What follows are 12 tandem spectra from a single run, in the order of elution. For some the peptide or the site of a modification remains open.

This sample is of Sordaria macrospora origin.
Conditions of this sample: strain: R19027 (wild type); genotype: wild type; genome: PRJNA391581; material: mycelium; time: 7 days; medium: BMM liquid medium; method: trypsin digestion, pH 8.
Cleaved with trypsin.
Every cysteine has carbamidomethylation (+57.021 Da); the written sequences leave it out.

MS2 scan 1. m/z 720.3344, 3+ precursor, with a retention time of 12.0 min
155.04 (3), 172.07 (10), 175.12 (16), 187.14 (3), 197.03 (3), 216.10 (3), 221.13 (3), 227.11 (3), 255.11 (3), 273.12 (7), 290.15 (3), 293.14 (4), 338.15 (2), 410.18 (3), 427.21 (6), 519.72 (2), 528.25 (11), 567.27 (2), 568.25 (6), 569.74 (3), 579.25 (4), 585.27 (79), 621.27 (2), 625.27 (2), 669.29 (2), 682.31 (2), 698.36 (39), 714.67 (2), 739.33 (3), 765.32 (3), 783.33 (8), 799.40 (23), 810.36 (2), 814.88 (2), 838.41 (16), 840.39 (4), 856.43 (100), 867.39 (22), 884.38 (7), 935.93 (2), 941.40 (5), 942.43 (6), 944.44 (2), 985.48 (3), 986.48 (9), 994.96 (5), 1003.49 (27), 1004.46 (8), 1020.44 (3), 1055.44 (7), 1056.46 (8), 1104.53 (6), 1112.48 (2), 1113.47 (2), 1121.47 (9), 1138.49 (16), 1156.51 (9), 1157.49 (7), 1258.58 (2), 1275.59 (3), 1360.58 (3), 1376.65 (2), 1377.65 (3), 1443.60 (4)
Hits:
1. GNTTGTHNTGNTFGTIGTHDR (almost certain, 99%)
Monoisotopic mass: 2157.9788 Da | Explained intensity: 80% | Precursor neutral mass: 2157.981 Da
Fragment annotation:
ion	m/z
y8	856.43
y5	585.27
y6	698.36
y9	1003.49
y7	799.40
y8-H2O	838.41
y1	175.12
b12-H2O	1138.49
y4	528.25
b2	172.07
y9-NH3	986.48
b12	1156.51
b8	783.33
b3	273.12
b9	884.38
b11	1055.44
y3	427.21
y5-NH3	568.25
y10	1104.53
b10	941.40
b15-H2O	1443.60
y5^2	293.14
b3-H2O	255.11
y2	290.15
b8-H2O	765.32
y9-H2O	985.48
y12	1275.59
y13 isotope	1377.65
y3-NH3	410.18
b14	1360.58
NT internal	216.10
b12-H2O^2	569.74
b2-NH3	155.04
y13	1376.65
b11-NH3^2	519.72
b7	669.29
y5-H2O	567.27
precursor-NH3^3	714.67
y12-NH3	1258.58

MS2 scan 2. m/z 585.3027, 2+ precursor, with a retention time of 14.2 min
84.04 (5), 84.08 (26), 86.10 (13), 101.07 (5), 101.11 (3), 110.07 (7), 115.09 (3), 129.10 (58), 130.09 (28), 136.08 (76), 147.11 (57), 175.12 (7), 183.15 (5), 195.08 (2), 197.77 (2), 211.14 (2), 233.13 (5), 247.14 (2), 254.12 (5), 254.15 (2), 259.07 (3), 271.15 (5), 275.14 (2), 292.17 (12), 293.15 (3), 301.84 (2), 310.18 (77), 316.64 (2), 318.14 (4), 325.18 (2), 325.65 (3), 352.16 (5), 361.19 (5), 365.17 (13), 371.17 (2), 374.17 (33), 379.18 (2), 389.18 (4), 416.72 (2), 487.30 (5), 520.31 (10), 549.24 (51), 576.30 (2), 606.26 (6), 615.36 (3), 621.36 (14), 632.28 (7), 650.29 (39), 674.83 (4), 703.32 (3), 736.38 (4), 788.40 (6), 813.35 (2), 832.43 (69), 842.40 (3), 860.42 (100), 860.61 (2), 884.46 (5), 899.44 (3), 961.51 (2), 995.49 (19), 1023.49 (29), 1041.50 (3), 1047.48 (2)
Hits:
1. GGRYDTPIYK (almost certain, 99%)
Monoisotopic mass: 1168.5877 Da | Explained intensity: 86% | Precursor neutral mass: 1168.591 Da
Fragment annotation:
ion	m/z
b8	860.42
y2	310.18
imm(Y)	136.08
a8	832.43
y1-H2O	129.10
y1	147.11
b5	549.24
b6	650.29
b7^2	374.17
b9	1023.49
y1-NH3	130.09
imm(K-NH3)	84.08
a9	995.49
y5	621.36
b7-H2O^2	365.17
imm(L/I)	86.10
y2-H2O	292.17
y4	520.31
b6-H2O	632.28
b3-NH3	254.12
b3	271.15
PI-CO internal	183.15
y6	736.38
y7	899.44
b6^2	325.65
y2-NH3	293.15
imm(K)	101.11
PI internal	211.14
b6-H2O^2	316.64
precursor-H2O^2	576.30

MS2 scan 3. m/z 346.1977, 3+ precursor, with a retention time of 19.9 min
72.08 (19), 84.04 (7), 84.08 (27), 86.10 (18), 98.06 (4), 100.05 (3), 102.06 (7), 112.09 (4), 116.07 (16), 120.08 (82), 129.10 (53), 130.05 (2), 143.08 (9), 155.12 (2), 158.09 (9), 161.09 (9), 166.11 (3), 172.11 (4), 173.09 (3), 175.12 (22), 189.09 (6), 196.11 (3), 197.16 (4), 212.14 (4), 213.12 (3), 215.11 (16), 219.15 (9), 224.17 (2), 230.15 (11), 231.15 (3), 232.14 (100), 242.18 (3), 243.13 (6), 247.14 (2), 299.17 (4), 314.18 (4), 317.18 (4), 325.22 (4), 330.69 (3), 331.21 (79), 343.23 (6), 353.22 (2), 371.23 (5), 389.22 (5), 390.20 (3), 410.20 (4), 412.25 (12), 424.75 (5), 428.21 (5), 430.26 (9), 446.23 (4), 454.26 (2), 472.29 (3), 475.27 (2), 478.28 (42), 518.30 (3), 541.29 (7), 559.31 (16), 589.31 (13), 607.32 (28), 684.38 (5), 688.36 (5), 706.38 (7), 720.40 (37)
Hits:
1. STKLEFVGR (almost certain, 99%)
Monoisotopic mass: 1035.5713 Da | Explained intensity: 80% | Precursor neutral mass: 1035.571 Da
Fragment annotation:
ion	m/z
y2	232.14
imm(F)	120.08
y3	331.21
y4	478.28
y6	720.40
y5	607.32
imm(K-NH3)	84.08
y1	175.12
imm(L/I)	86.10
y2-NH3	215.11
b5	559.31
y5-H2O	589.31
b4-H2O	412.25
TK internal	230.15
y1-NH3	158.09
b4	430.26
a2	161.09
FV-CO internal	219.15
imm(E)	102.06
imm(E-H2O)	84.04
b6	706.38
b5-H2O	541.29
b2	189.09
LE internal	243.13
TKL internal	343.23
y7^2	424.75
b6-H2O	688.36
KLE internal	371.23
b3-H2O	299.17
y3-NH3	314.18
b3	317.18
TK-H2O internal	212.14
imm(R-NH3)	112.09
TKL-H2O internal	325.22
KLEF internal	518.30
y3^2	166.11
LEF internal	390.20
KL internal	242.18
FV internal	247.14
y8^2	475.27
KLE-H2O internal	353.22

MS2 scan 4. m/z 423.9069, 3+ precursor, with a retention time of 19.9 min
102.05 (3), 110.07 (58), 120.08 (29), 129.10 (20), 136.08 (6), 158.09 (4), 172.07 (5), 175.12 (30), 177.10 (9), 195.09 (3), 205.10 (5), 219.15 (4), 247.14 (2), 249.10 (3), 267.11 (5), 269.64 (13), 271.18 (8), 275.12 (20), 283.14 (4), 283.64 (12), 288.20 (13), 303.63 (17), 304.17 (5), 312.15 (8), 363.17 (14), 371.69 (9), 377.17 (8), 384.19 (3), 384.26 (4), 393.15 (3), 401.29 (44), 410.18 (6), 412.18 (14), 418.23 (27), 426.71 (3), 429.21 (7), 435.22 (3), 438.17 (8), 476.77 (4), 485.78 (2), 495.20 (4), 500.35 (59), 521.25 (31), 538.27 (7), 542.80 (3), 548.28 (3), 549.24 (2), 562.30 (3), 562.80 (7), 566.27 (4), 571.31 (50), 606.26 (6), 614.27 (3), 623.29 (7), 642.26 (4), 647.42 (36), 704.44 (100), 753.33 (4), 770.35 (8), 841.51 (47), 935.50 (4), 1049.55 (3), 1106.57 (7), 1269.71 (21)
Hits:
1. KGNEHGFVILR (almost certain, 99%)
Monoisotopic mass: 1268.6990 Da | Explained intensity: 85% | Precursor neutral mass: 1268.699 Da
Fragment annotation:
ion	m/z
y6	704.44
y4	500.35
imm(H)	110.07
y10^2	571.31
y7	841.51
y3	401.29
y5	647.42
y1	175.12
imm(F)	120.08
precursor-NH3^3	418.23
precursor	1269.71
b5-NH3^2	275.12
b6-NH3^2	303.63
b4-NH3	412.18
y2	288.20
b5^2	283.64
GF-CO internal	177.10
b7	770.35
b6^2	312.15
GNEH internal	438.17
y2-NH3	271.18
b7-NH3^2	377.17
b4	429.21
b6	623.29
a5	538.27
y10-NH3^2	562.80
b6-NH3	606.26
GN internal	172.07
EH internal	267.11
GFV internal	304.17
GF internal	205.10
b7-NH3	753.33
FV-CO internal	219.15
b5	566.27
b3-NH3	283.14
y1-NH3	158.09
y8-H2O^2	476.77
y3-NH3	384.26
b8^2	435.22
y9^2	542.80
HG internal	195.09
b8-NH3^2	426.71
imm(E)	102.05
y10-H2O^2	562.30
EH-H2O internal	249.10
b5-NH3	549.24
FV internal	247.14
y8^2	485.78

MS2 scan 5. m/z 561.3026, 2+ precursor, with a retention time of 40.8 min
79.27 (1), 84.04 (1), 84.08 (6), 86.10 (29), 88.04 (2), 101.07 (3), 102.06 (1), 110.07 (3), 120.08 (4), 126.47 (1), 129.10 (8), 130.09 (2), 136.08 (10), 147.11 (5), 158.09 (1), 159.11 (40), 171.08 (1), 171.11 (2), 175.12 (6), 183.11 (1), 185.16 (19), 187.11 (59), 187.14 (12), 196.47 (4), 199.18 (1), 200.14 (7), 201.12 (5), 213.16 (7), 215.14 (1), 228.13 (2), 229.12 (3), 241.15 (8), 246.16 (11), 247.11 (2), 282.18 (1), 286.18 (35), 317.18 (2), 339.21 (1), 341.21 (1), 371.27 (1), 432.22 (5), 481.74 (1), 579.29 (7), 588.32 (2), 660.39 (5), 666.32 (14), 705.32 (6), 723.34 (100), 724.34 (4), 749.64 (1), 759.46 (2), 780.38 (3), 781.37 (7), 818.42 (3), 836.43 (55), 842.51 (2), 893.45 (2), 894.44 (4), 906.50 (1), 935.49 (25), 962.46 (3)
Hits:
1. SVVIGSFGEAR (almost certain, 99%)
Monoisotopic mass: 1120.5877 Da | Explained intensity: 75% | Precursor neutral mass: 1120.591 Da
Fragment annotation:
ion	m/z
y7	723.34
b2	187.11
y8	836.43
a2	159.11
b3	286.18
imm(L/I)	86.10
y9	935.49
VI-CO internal	185.16
y6	666.32
y2	246.16
VI internal	213.16
y5	579.29
y1	175.12
y4	432.22
imm(F)	120.08
y8-H2O	818.42
IG internal	171.11
imm(E)	102.06
y1-NH3	158.09
imm(E-H2O)	84.04

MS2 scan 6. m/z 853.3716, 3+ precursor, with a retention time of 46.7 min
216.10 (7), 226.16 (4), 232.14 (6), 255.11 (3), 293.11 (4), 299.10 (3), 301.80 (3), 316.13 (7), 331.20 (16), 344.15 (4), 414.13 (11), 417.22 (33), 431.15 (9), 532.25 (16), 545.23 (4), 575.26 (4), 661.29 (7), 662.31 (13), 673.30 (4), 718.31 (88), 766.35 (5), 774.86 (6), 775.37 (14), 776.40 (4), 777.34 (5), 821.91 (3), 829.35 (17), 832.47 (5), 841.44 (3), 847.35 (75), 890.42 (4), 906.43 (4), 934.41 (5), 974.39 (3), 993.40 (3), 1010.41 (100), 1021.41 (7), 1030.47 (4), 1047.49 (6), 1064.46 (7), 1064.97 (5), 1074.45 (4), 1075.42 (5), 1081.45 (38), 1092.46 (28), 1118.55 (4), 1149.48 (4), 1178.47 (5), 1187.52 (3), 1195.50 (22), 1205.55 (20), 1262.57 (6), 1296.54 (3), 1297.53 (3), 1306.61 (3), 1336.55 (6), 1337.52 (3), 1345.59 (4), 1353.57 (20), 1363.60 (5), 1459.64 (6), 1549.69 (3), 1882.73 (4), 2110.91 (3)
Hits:
1. WEDPKDYSALGTNAYEGEDGQGR (almost certain, 99%)
Monoisotopic mass: 2557.0993 Da | Explained intensity: 80% | Precursor neutral mass: 2557.093 Da
Fragment annotation:
ion	m/z
y9	1010.41
y7	718.31
y8	847.35
y10	1081.45
y4	417.22
b9	1092.46
y11	1195.50
y13	1353.57
b10	1205.55
y8-H2O	829.35
y5	532.25
PKDYSA internal	662.31
b3	431.15
b2	316.13
y6	661.29
b8	1021.41
y2	232.14
b13-H2O	1459.64
y13-NH3	1336.55
b11	1262.57
b14^2	774.86
y11-NH3	1178.47
b12	1363.60
b9-NH3	1075.42
GTNA internal	344.15
b9-H2O	1074.45
PK internal	226.16
b12-H2O^2	673.30
b12-H2O	1345.59
YE internal	293.11
y12	1296.54
b10-H2O	1187.52
y9-NH3	993.40
y20-NH3	2110.91

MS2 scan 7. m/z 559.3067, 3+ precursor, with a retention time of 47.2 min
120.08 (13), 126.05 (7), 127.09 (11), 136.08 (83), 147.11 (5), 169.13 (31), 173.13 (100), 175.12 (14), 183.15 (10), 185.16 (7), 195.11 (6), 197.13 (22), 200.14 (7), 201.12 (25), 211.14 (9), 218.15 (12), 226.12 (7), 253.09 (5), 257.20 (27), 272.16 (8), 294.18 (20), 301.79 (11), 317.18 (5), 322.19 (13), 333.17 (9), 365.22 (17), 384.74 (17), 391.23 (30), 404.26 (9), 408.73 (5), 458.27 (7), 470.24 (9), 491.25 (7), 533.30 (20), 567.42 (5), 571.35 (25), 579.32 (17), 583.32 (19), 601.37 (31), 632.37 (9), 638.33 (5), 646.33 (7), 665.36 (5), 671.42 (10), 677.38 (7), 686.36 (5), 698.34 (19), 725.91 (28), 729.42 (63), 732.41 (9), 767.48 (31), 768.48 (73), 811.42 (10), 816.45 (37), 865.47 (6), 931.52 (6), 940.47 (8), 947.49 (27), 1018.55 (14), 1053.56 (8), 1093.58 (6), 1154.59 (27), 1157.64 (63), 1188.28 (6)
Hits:
1. SIALHTLEIDIHN[Deamidated]AK (almost certain, 99%)
Monoisotopic mass: 1674.8941 Da | Explained intensity: 25% | Precursor neutral mass: 1674.898 Da
Fragment annotation:
ion	m/z
a2	173.13
y10	1154.59
b2	201.12
y5	583.32
y6	698.34
ALH internal	322.19
y2	218.15
y7	811.42
y3	333.17
y4	470.24
y9	1053.56
b3	272.16
y8	940.47
y2-H2O	200.14
y11^2	646.33
b8	865.47
b10	1093.58
y1	147.11
Further peaks fit a co-eluting peptide: AGPPPVPLMSPVETRK, 3+, precursor 559.31. Ions: b3 226.12, y3 404.26, y4 533.30, y5 632.37, b8 729.42, y7 816.45, y10 1157.64

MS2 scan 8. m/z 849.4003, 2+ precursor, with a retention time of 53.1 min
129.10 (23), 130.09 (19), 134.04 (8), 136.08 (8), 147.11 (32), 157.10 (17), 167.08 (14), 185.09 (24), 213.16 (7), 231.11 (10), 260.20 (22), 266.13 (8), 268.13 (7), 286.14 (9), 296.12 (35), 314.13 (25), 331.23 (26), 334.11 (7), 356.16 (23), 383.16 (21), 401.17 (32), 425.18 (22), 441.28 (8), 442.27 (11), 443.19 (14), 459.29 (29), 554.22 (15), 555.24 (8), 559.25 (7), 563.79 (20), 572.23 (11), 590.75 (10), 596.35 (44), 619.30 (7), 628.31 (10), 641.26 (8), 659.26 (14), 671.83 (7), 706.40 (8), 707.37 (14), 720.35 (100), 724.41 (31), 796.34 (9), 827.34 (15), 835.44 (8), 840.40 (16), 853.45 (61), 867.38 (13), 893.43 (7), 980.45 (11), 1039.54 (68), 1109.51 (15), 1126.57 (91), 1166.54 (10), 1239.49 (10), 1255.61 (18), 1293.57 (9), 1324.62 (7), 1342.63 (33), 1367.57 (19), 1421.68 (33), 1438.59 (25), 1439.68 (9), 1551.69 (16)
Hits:
1. [Glu->pyro-Glu]-EFPSESWEQHQALK (more likely than not, 75%)
Precursor neutral mass: 1696.786 Da
Fragment annotation:
ion	m/z
y12^2	720.35
y9	1126.57
y8	1039.54
y7	853.45
y5	596.35
PSE-H2O internal	296.12
y12-H2O	1421.68
y11	1342.63
y1	147.11
PSES internal	401.17
y6	724.41
y4	459.29
y3	331.23
b12	1438.59
PSE internal	314.13
PS internal	185.09
y1-H2O	129.10
b3	356.16
y2	260.20
b4-H2O	425.18
y9^2	563.79
b11	1367.57
y1-NH3	130.09
y10	1255.61
PS-CO internal	157.10
b13	1551.69
precursor-H2O^2	840.40
b5-H2O	554.22
b7-H2O	827.34
PS-H2O internal	167.08
b6	659.26
b4	443.19
y6-NH3	707.37
b5	572.23
y4-NH3	442.27
b10	1239.49
y10^2	628.31
a2	231.11
y12	1439.68
y7-H2O	835.44
b6-H2O	641.26
QH internal	266.13
y4-H2O	441.28
y11^2	671.83
y10-H2O^2	619.30
y11-H2O	1324.62

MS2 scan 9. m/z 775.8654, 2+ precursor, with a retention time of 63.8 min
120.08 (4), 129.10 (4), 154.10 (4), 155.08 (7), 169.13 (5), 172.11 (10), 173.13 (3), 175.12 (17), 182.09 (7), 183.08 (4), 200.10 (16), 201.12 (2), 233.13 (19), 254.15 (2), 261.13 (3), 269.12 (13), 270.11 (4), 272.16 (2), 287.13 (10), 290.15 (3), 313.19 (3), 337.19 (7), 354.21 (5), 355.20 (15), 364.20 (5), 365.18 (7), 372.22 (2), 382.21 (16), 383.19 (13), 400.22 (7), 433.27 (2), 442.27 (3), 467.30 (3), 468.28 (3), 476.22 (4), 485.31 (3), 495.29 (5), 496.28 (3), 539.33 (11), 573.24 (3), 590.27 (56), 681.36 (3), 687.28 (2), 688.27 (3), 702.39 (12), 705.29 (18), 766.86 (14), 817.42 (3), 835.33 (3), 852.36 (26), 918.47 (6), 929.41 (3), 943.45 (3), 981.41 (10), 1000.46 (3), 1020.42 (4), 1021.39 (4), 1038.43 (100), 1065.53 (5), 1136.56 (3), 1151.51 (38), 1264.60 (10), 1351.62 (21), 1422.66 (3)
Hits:
1. QASLIGEFN[Deamidated]NWDR (almost certain, 98%)
Monoisotopic mass: 1549.7161 Da | Explained intensity: 76% | Precursor neutral mass: 1549.716 Da
Fragment annotation:
ion	m/z
y8	1038.43
y4	590.27
y9	1151.51
y6	852.36
y11	1351.62
y5	705.29
y1	175.12
b2	200.10
b4-H2O	382.21
precursor-H2O^2	766.86
b3-H2O	269.12
b4-NH3	383.19
y10	1264.60
b3	287.13
a2	172.11
y7	981.41
b4	400.22
b2-H2O	182.09
b5-H2O	495.29
y3	476.22
b2-NH3	183.08
y8-NH3	1021.39
imm(F)	120.08
y8-H2O	1020.42
b3-NH3	270.11
y5-NH3	688.27
SL-CO internal	173.13
y12	1422.66
b9-H2O	943.45
y4-NH3	573.24
y6-NH3	835.33
b7-H2O	681.36
b5-NH3	496.28
y2	290.15
ASL-H2O internal	254.15
SL internal	201.12
a4	372.22
ASL internal	272.16
y5-H2O	687.28

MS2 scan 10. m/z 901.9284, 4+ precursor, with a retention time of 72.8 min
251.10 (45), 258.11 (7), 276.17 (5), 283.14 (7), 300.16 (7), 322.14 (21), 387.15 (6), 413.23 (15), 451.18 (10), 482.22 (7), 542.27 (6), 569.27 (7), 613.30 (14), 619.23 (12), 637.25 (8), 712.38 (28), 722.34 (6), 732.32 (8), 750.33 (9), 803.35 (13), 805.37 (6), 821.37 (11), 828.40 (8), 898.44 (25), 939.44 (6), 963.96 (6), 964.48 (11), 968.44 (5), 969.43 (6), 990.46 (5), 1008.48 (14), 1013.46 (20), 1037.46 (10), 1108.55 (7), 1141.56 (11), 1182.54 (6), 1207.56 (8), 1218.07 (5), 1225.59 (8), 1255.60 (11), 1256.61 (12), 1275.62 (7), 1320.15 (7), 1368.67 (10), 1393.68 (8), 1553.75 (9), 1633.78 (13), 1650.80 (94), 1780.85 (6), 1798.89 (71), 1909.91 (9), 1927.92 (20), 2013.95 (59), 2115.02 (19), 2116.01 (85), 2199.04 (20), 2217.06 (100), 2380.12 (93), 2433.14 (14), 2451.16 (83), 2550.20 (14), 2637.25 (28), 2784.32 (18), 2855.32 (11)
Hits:
1. SYAEGELAFSVAYTTSEFPANLNKDADVAEHTR at M+1 (highly likely, 85%)
Monoisotopic mass: 3602.6801 Da | Explained intensity: 55% | Precursor neutral mass: 3603.684 Da (M+1 peak)
Fragment annotation:
ion	m/z
y15	1650.80
y19 isotope	2116.01
y18	2013.95
b2	251.10
y6	712.38
y8	898.44
b3	322.14
y20-NH3	2199.04
y9	1013.46
y19	2115.02
y3	413.23
y5	613.30
y22-NH3	2433.14
y15-NH3	1633.78
b8-H2O	803.35
b6-H2O	619.23
b8	821.37
y11	1255.60
y10	1141.56
b4	451.18
y12	1368.67
b10-H2O	1037.46
y14	1553.75
b7	750.33
y17-NH3	1909.91
b12-H2O	1207.56
b6	637.25
b12	1225.59
b7-H2O	732.32
y20^2	1108.55
y8^3	300.16
AEG internal	258.11
PAN internal	283.14
AEGE internal	387.15
y4	542.27
y16-NH3	1780.85
y17^2	963.96
b9	968.44
y2	276.17

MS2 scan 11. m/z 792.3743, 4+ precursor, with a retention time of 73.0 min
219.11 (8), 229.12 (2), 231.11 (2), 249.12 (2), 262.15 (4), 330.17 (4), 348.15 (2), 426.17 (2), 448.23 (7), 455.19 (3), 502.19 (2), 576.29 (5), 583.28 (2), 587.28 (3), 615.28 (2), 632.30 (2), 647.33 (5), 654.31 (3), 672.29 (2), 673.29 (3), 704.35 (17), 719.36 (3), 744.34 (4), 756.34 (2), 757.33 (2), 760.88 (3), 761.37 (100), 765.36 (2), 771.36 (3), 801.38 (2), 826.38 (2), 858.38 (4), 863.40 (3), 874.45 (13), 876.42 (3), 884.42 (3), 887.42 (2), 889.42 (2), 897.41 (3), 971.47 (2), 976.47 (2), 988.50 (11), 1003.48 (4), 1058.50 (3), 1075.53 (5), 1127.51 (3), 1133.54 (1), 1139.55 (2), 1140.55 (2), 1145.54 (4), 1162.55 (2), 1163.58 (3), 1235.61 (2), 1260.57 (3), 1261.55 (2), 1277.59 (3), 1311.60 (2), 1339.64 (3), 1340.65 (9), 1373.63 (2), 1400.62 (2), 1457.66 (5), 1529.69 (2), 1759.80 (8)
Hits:
1. FAENGLGWKPAGGGDAFTLDSSNIGGAQWSR (highly likely, 90%)
Monoisotopic mass: 3165.4904 Da | Explained intensity: 72% | Precursor neutral mass: 3165.468 Da
Fragment annotation:
ion	m/z
y7	761.37
y6	704.35
y8	874.45
y9	988.50
b2	219.11
b18-NH3	1759.80
y3	448.23
y10	1075.53
y4	576.29
y5	647.33
b8-NH3	858.38
y11-NH3	1145.54
TLD internal	330.17
y7-NH3	744.34
y2	262.15
y12	1277.59
PAGGGD internal	455.19
y12-NH3	1260.57
y10-NH3	1058.50
b16-NH3^2	756.34
b6-NH3	615.28
b7-NH3	672.29
b5-NH3	502.19
y13-NH3	1373.63
LD internal	229.12
b6	632.30
FT internal	249.12
b3	348.15
FT-H2O internal	231.11
y9-NH3	971.47

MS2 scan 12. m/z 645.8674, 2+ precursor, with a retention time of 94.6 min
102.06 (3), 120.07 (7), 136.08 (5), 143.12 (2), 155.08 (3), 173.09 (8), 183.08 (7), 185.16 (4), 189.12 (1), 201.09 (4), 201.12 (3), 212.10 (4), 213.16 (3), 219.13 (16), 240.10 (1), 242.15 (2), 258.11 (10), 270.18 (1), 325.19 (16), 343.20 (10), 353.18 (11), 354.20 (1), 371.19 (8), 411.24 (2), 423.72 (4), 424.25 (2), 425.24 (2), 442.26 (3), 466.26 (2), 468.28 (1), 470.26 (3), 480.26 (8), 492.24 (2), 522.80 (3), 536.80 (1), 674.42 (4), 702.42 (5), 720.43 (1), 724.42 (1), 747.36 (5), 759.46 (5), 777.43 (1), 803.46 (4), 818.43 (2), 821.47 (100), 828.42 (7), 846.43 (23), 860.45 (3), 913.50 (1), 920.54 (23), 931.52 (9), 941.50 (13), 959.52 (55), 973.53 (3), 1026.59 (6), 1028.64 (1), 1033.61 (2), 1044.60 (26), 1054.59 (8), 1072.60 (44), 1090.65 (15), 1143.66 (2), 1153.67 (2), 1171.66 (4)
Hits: unassigned
Precursor neutral mass: 1289.720 Da